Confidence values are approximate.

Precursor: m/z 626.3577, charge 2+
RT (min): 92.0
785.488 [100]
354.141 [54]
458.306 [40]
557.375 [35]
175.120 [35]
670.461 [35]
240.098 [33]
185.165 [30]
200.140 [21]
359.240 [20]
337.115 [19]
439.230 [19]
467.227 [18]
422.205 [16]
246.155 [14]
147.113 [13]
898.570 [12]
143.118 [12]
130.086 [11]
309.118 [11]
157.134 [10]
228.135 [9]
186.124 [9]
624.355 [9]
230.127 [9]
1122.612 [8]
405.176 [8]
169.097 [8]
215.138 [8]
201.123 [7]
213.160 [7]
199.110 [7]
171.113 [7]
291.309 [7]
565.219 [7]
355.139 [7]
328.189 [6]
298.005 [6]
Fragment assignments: 175.120 y1 +R, 246.155 y2 +A, 359.240 y3 +L, 458.306 y4 +V, 557.375 y5 +V, 670.461 y6 +L, 785.488 y7 +D, 898.570 y8 +I, 240.098 b2 +(pyro)-EQ, 354.141 b3 +N, 467.227 b4 +I, 337.115 b3-NH3, 565.219 b5-NH3, 439.230 a4, 185.165 LV-CO internal, 200.140 NI-CO internal, 213.160 LV internal, 228.135 NI internal, 328.189 DLV internal
Putative peptide: (pyro)-EQNIDLVVLAR, probability 75%
Observed mass: 1250.701 Da

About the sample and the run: Species of origin: Cupriavidus metallidurans CH34. Experimental condition: medium: Tris-buffered mineral salt medium with sodium gluconate. The digest was prepared with trypsin. MS instrument: Orbitrap Exploris 480 | fragmentation: HCD.